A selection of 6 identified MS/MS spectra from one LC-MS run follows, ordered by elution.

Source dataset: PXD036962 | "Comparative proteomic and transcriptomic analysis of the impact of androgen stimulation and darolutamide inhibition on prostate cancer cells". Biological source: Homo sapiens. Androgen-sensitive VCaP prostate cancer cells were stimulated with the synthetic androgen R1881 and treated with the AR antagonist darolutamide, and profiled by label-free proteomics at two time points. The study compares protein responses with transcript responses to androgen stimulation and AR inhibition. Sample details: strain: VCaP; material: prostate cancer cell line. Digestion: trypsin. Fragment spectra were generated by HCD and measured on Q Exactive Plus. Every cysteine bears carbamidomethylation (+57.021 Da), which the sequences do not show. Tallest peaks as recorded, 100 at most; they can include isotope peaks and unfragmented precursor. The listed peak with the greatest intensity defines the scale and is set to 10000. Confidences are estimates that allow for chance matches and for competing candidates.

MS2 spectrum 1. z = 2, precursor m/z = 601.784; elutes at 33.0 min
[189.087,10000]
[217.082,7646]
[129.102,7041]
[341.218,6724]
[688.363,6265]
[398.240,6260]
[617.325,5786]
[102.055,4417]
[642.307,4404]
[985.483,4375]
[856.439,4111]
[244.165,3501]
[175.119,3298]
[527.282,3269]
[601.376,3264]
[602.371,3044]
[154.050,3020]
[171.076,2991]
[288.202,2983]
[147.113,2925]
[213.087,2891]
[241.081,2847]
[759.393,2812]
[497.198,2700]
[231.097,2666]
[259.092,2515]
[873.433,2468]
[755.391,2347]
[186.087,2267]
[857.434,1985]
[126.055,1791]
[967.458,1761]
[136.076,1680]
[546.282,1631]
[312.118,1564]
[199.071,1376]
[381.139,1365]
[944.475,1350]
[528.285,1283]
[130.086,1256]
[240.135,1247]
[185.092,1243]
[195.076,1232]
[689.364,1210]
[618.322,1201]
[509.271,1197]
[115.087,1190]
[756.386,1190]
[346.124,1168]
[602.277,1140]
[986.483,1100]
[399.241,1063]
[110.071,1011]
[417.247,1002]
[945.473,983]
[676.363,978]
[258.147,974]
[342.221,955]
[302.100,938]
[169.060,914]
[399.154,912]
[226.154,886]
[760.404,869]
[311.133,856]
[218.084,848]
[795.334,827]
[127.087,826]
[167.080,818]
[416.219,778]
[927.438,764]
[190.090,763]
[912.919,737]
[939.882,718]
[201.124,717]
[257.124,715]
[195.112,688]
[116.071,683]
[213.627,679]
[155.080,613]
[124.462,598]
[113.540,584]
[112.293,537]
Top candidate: EEANAAAEEIR
Reliability: 0.99
Mods: none | Share of listed intensity explained: 28% | Bond coverage: 9 of 10 | Protein's organism: Homo sapiens | Measured neutral mass: 1201.553 Da | Order taken from the database: none
Interpreted peaks:
- a1, 102.055
- y1, 175.119
- a2, 231.097
- b2-H2O, 241.081
- internal-ANA, 257.124
- b2, 259.092
- y2, 288.202
- b3-H2O, 312.118
- y3, 417.247
- b5-H2O, 497.198
- y4, 546.282
- y5, 617.325
- y6, 688.363
- y6 isotope, 689.364
- y7, 759.393
- y8, 873.433
- y9-NH3, 927.438
- y9, 944.475
- y9 isotope, 945.473
Probably mixed in: SEETLDEGPPK, charge 2, m/z 601.28; its peaks: y1 147.113, b2 217.082, y2 244.165, y3 341.218, b3 346.124, y4 398.240, y5 527.282, y6 642.307, y7 755.391, y8 856.439, y9 985.483

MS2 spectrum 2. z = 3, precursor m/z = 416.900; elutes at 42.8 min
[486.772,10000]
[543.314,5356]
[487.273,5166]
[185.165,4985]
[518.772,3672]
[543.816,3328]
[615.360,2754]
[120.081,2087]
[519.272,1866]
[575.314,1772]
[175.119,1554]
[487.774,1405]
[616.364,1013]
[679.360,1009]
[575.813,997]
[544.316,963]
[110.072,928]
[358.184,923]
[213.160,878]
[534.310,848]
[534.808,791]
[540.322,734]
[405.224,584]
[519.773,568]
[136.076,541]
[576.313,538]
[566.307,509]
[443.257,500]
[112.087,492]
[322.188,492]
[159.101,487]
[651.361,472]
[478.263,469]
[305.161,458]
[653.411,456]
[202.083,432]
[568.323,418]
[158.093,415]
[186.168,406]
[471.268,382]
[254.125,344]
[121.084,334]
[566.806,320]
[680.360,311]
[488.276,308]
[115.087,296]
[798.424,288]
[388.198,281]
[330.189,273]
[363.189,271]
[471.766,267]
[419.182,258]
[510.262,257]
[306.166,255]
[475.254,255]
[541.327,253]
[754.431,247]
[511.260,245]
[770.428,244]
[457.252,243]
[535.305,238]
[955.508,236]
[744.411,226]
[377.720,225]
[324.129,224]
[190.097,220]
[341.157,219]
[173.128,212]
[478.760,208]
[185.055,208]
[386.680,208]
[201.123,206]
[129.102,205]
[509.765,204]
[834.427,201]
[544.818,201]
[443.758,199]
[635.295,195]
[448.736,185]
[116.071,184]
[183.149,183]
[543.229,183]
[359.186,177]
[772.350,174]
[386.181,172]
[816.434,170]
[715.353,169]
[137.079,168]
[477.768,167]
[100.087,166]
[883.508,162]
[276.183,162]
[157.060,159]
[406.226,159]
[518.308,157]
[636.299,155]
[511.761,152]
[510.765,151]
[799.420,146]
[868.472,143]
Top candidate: VLSNRPIM(ox)FR
Reliability: 0.99
Mods: oxidation on M8 | Share of listed intensity explained: 78% | Bond coverage: 6 of 9 | Protein's organism: Homo sapiens | Measured neutral mass: 1247.678 Da | Order taken from the database: N4-R5, P6-M8
Interpreted peaks:
- Imm-R-NH3, 112.087
- Imm-F, 120.081
- Imm-F isotope, 121.084
- y1-NH3, 158.093
- y1, 175.119
- a2, 185.165
- a2 isotope, 186.168
- b2, 213.160
- y2-NH3, 305.161
- y2, 322.188
- internal-SNR, 358.184
- internal-SNR isotope, 359.186
- y3-CH4SO, 405.224
- y3-CH4SO isotope, 406.226
- y7-CH4SO^2, 443.257
- y7-CH4SO^2 isotope, 443.758
- internal-LSNR, 471.268
- y7^2, 475.254
- y8-CH4SO^2, 486.772
- y8-CH4SO^2 isotope, 487.273
- y8-CH4SO^2 2nd isotope, 487.774
- y8-CH4SO^2 3rd isotope, 488.276
- y8-H2O^2, 509.765
- y8-NH3^2, 510.262
- y8-NH3^2 isotope, 510.765
- y4-CH4SO, 518.308
- y8^2, 518.772
- y8^2 isotope, 519.272
- y8^2 2nd isotope, 519.773
- y9-CH4SO^2, 543.314
- y9-CH4SO^2 isotope, 543.816
- y9-CH4SO^2 2nd isotope, 544.316
- y9-CH4SO^2 3rd isotope, 544.818
- y9-H2O^2, 566.307
- y9-H2O^2 isotope, 566.806
- y9^2, 575.314
- y9^2 isotope, 575.813
- y9^2 2nd isotope, 576.313
- y5-CH4SO, 615.360
- y5-CH4SO isotope, 616.364
- y5, 679.360
- y5 isotope, 680.360

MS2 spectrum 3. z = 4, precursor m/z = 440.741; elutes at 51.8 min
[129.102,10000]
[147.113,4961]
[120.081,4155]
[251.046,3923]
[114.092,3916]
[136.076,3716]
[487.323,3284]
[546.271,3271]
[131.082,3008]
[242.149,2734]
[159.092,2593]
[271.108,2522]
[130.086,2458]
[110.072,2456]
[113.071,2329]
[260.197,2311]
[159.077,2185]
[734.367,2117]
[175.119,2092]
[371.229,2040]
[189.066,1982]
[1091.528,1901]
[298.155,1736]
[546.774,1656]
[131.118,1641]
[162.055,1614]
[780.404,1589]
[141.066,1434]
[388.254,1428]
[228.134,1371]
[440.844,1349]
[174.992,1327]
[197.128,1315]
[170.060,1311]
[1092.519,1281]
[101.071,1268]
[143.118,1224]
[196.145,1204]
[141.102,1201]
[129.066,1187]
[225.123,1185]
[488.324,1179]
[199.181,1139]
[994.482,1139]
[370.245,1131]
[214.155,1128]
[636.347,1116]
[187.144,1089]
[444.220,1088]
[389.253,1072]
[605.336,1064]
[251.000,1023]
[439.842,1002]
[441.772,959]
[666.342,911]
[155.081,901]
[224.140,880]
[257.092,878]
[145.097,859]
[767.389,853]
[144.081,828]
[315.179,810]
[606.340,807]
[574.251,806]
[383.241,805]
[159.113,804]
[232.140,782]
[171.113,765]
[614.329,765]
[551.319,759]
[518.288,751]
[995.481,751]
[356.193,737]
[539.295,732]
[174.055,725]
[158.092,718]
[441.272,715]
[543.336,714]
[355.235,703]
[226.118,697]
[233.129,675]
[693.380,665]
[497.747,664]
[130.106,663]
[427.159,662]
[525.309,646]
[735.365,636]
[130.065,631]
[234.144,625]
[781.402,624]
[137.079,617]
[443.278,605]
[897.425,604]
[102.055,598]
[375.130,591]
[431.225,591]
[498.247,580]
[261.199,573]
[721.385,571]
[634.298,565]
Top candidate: IQLWKPPYTDENKK
Reliability: 0.99
Mods: none | Share of listed intensity explained: 35% | Bond coverage: 9 of 13 | Protein's organism: Homo sapiens | Measured neutral mass: 1758.935 Da | Order taken from the database: I1-Q2, W4-K5, T9-D10, N12-K13
Interpreted peaks:
- Imm-Q, 101.071
- Imm-E, 102.055
- y1-H2O, 129.102
- y1-NH3, 130.086
- y1-H2O isotope, 130.106
- Imm-Y, 136.076
- Imm-Y isotope, 137.079
- y1, 147.113
- Imm-W, 159.092
- a2, 214.155
- b2-H2O, 224.140
- b2-NH3, 225.123
- b2, 242.149
- b3, 355.235
- y3, 389.253
- y8^2, 497.747
- y8^2 isotope, 498.247
- y4, 518.288
- y9^2, 546.271
- y9^2 isotope, 546.774
- internal-PPYTD, 574.251
- y6, 734.367
- y6 isotope, 735.365
- y7, 897.425
- y8, 994.482
- y8 isotope, 995.481
- y9, 1091.528

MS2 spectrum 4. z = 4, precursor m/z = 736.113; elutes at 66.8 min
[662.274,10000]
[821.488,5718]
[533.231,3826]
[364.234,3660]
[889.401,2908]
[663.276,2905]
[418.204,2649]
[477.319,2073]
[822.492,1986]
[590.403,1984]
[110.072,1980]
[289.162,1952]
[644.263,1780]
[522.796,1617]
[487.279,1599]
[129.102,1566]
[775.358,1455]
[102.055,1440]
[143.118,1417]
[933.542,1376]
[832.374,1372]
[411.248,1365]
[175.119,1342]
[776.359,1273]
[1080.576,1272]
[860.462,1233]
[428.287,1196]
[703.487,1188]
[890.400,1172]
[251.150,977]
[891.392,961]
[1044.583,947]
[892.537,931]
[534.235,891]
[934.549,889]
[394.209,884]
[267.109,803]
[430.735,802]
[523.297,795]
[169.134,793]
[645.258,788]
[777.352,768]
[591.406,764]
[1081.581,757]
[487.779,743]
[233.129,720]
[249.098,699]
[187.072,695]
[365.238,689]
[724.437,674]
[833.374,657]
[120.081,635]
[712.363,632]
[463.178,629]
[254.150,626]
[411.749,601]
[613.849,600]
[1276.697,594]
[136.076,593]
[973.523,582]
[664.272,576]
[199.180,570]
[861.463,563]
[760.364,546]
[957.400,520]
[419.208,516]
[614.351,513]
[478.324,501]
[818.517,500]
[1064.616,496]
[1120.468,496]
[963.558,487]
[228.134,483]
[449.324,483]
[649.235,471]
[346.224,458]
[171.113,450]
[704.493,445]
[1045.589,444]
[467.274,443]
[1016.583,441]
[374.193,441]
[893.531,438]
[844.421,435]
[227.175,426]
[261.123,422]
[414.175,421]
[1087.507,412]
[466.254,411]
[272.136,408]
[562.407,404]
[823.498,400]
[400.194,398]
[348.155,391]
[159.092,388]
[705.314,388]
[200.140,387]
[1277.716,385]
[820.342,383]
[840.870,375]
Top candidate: LLHLLLDDM(ox)PVKPYSDGEGGIEDENR
Reliability: 0.99
Mods: oxidation on M9 | Share of listed intensity explained: 61% | Bond coverage: 17 of 25 | Protein's organism: Homo sapiens | Measured neutral mass: 2940.423 Da | Order taken from the database: P10-V11, K12-E18
Interpreted peaks:
- Imm-E, 102.055
- Imm-H, 110.072
- Imm-Y, 136.076
- internal-GI-CO, 143.118
- internal-GI, 171.113
- y1, 175.119
- internal-GE, 187.072
- a2, 199.180
- b2, 227.175
- internal-GGI, 228.134
- internal-PY-CO, 233.129
- internal-LH, 251.150
- internal-PY, 261.123
- y2-NH3, 272.136
- y2, 289.162
- b3-H2O, 346.224
- internal-PYS, 348.155
- b3, 364.234
- b3 isotope, 365.238
- y3-H2O, 400.194
- y3, 418.204
- y3 isotope, 419.208
- a4, 449.324
- b8^2, 467.274
- b4, 477.319
- b4 isotope, 478.324
- y4, 533.231
- y4 isotope, 534.235
- a5, 562.407
- b5, 590.403
- b5 isotope, 591.406
- y5-H2O, 644.263
- y5, 662.274
- y5 isotope, 663.276
- b6, 703.487
- b6 isotope, 704.493
- y6, 775.358
- y6 isotope, 776.359
- b7, 818.517
- y7, 832.374
- y7 isotope, 833.374
- y8, 889.401
- y8 isotope, 890.400
- b8, 933.542
- b8 isotope, 934.549
- b9-CH4SO, 1016.583
- b9, 1080.576
- b9 isotope, 1081.581
- b11, 1276.697
Probably mixed in: SLHSAGPPLLAVTAAPPAQPLAK, charge 3, m/z 736.42; its peaks: y4 428.287, y7 724.437, y8 821.488, b9 860.462, y10 963.558, b11 1044.583, y11 1064.616

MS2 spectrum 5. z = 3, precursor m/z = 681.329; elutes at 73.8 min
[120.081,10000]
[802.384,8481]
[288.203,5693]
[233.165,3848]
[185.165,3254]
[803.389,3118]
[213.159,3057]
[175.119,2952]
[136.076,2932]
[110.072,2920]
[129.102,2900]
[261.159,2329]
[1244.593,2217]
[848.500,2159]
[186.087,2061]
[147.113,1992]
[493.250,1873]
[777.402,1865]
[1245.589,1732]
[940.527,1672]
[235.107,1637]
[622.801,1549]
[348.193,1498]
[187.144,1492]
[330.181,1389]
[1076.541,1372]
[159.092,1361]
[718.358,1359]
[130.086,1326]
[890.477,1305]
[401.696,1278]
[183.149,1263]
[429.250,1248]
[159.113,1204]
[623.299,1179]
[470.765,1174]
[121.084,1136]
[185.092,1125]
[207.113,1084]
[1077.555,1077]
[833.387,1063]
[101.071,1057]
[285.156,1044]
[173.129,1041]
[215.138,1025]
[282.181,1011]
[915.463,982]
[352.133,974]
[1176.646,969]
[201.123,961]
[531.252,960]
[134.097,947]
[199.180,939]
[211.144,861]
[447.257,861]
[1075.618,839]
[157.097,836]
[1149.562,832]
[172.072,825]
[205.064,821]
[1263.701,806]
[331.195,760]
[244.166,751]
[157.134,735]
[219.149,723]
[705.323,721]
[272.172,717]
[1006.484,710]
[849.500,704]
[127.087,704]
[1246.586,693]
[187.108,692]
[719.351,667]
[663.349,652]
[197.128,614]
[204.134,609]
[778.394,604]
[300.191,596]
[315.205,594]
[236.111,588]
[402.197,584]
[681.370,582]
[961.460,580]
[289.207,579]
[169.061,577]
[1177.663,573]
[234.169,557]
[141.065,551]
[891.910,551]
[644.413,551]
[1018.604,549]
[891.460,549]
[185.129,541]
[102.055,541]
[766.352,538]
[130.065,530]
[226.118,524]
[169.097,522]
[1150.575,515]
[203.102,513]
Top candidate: IFSVM(ox)GFPADKDWEDIR
Reliability: 0.99
Mods: oxidation on M5 | Share of listed intensity explained: 33% | Bond coverage: 8 of 16 | Protein's organism: Homo sapiens | Measured neutral mass: 2040.965 Da | Order taken from the database: I1-F2, M5-F7, P8-K11, W13-D15
Interpreted peaks:
- Imm-E, 102.055
- Imm-F, 120.081
- Imm-F isotope, 121.084
- Imm-W, 159.092
- y1, 175.119
- a2, 233.165
- a2 isotope, 234.169
- b2, 261.159
- y2, 288.203
- y2 isotope, 289.207
- b3-H2O, 330.181
- b3, 348.193
- internal-M(ox)GF, 352.133
- b4-H2O, 429.250
- b4, 447.257
- y10^2, 622.801
- y10^2 isotope, 623.299
- y5, 718.358
- y6, 833.387
- y10, 1244.593
- y10 isotope, 1245.589
- y10 2nd isotope, 1246.586

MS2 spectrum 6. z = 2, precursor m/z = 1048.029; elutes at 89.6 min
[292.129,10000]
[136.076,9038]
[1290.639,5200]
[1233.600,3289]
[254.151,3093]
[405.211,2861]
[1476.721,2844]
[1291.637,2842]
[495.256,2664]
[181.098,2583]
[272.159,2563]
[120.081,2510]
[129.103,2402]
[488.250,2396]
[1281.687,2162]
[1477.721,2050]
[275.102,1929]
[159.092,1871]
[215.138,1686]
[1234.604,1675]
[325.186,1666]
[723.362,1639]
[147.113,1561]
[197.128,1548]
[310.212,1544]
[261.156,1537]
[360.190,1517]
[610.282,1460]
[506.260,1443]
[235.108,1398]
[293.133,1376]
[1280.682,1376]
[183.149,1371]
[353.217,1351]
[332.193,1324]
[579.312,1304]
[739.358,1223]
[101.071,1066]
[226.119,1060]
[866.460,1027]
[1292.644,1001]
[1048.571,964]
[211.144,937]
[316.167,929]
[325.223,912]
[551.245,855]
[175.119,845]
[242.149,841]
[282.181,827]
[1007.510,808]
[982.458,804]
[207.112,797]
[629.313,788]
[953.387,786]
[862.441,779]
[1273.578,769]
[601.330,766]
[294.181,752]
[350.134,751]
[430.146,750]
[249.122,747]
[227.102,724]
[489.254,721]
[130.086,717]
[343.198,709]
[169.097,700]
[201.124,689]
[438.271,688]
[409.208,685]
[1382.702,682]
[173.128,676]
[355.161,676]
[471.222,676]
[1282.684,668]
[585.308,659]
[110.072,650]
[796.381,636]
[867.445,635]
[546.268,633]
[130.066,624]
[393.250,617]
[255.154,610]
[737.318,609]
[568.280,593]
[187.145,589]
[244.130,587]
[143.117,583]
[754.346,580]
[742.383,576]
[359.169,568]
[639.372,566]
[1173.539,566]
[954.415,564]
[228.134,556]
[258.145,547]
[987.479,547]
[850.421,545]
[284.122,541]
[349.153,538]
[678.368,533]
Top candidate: YQLTLWGPEGNILDYANK
Reliability: 0.99
Mods: none | Share of listed intensity explained: 57% | Bond coverage: 13 of 17 | Protein's organism: Homo sapiens | Measured neutral mass: 2094.043 Da | Order taken from the database: Y1-Q2, P8-E9, G10-I12
Interpreted peaks:
- Imm-Q, 101.071
- y1-H2O, 129.103
- y1-NH3, 130.086
- Imm-Y, 136.076
- y1, 147.113
- Imm-W, 159.092
- internal-LT-CO, 187.145
- internal-LT-H2O, 197.128
- internal-LT, 215.138
- internal-PE, 227.102
- internal-NI, 228.134
- internal-QL, 242.149
- y2-NH3, 244.130
- y2, 261.156
- b2-NH3, 275.102
- internal-GPE, 284.122
- b2, 292.129
- b2 isotope, 293.133
- internal-QLT-H2O, 325.186
- y3, 332.193
- internal-QLT, 343.198
- internal-YAN, 349.153
- b3, 405.211
- b4-H2O, 488.250
- b4-H2O isotope, 489.254
- y4, 495.256
- b4, 506.260
- b5-H2O, 601.330
- y5, 610.282
- y6, 723.362
- b7, 862.441
- y9, 1007.510
- y11, 1233.600
- y11 isotope, 1234.604
- y12, 1290.639
- y12 isotope, 1291.637
- y12 2nd isotope, 1292.644
- y13, 1476.721
- y13 isotope, 1477.721
Probably mixed in: YADDTFTPAFVSTVGIDFK, charge 2, m/z 1047.51; its peaks: b2 235.108, y2 294.181, b3 350.134, y3 409.208, y5 579.312, y8 866.460, y12 1280.682